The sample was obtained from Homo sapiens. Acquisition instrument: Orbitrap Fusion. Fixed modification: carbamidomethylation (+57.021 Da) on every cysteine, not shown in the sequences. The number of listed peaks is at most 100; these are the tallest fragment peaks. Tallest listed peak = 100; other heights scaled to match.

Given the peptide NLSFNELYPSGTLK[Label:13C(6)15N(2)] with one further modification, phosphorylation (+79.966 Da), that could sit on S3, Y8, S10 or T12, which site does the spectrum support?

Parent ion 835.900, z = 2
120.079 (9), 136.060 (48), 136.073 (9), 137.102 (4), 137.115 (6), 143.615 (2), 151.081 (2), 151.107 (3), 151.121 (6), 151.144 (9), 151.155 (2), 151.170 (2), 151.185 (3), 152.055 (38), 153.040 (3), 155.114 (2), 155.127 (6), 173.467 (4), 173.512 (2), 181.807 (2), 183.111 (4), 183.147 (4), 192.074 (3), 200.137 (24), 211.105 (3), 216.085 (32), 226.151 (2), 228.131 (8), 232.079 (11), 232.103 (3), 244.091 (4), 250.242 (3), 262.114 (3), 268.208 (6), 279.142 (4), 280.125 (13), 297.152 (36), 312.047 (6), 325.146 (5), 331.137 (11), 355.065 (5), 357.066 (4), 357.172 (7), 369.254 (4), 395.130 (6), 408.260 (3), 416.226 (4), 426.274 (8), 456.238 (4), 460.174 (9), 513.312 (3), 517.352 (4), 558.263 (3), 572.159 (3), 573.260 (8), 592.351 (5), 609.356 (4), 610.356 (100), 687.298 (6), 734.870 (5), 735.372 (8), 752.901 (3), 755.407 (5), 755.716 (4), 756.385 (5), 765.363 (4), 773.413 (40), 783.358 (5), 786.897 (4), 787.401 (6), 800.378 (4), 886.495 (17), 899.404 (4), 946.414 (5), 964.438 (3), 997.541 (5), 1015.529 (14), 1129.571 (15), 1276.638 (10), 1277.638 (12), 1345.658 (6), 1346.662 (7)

There is a fit between y7 at 773.413, y8 at 886.495 and y10 at 1129.571 and S3, and none between y7 at 773.413, y8 at 886.495 and y10 at 1129.571 and Y8. ion(s): y6 at 610.356, y7 at 773.413 and y8 at 886.495 | fits: S3 | does not fit: S10. The evidence from y6 at 610.356, y7 at 773.413 and y8 at 886.495 fits S3 and not T12. S3 bears the modification, and the peptide is NLS[Phospho]FNELYPSGTLK[Label:13C(6)15N(2)].

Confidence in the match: high
Annotated peaks: imm. F at 120.08 | imm. Y at 136.07 | y1-H2O at 137.12 | y1 at 155.13 | a2 at 200.14 | b2-NH3 at 211.11 | b2 at 228.13 | int(NE) at 244.09 | int(FN) at 262.11 | y2 at 268.21 | b3-H3PO4 at 297.15 | int(NEL) at 357.17 | y3 at 369.25 | b3 at 395.13 | y4-H2O at 408.26 | y4 at 426.27 | int(PSGTL) at 456.24 | y5 at 513.31 | b5-H3PO4 at 558.26 | y6-H2O at 592.35 | y6 at 610.36 | b6-H3PO4 at 687.30 | y7-H2O at 755.41 | y7-NH3 at 756.39 | y7 at 773.41 | parent-H3PO4++ at 786.90 | parent-H3PO4++ M+1 at 787.40 | b7-H3PO4 at 800.38 | y8 at 886.50 | y9-H2O at 997.54 | y9 at 1015.53 | y10 at 1129.57 | y11 at 1276.64 | y11 M+1 at 1277.64 | y12-H3PO4 at 1345.66 | y12-H3PO4 M+1 at 1346.66